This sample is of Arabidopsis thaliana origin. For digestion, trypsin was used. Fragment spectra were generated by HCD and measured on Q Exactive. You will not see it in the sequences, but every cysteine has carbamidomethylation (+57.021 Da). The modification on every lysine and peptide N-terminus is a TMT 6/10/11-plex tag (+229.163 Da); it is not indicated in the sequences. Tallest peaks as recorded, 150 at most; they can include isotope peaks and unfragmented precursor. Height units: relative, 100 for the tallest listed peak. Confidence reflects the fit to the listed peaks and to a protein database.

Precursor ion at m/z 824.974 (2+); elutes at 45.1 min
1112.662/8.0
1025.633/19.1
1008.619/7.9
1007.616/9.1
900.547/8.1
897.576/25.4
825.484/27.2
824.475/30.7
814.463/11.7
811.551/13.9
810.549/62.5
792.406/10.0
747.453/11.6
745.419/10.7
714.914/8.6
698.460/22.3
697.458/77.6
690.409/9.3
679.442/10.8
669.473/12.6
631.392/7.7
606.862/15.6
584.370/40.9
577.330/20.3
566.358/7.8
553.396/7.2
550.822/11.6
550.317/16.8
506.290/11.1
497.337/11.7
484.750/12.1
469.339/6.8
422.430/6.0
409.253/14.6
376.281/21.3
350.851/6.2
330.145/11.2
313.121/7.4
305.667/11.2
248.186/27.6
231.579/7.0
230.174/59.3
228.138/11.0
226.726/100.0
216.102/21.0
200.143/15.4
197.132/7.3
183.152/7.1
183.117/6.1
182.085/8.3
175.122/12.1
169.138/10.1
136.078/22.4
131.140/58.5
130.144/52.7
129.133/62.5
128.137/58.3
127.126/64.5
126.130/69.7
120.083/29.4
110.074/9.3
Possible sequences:
  GPLSLISQSQNLY [99%]
Modifications: only the fixed ones
Matched intensity: 58%
Bonds covered: 8 of 12
Peptide ends: one end was not made by the enzyme
Stretches of unproven order: G1-L3, Q10-L12
Ions assigned: y1 at 182.085 | b3 at 497.337 | b4 at 584.370 | b5 at 697.458 | b6 at 810.549 | b7 at 897.576 | b8 at 1025.633 | b9 at 1112.662 | b4-H2O at 566.358 | b5-H2O at 679.442 | b8-H2O at 1007.616 | a3 at 469.339 | internal SQN at 330.145 | imm. Y at 136.078 | whole tag at 230.174 | reporter ion at 126.130 | reporter ion at 127.126 | reporter ion at 128.137 | reporter ion at 129.133 | reporter ion at 130.144 | reporter ion at 131.140 | b5 M+1 at 698.460 | b6 M+1 at 811.551 | b8-H2O M+1 at 1008.619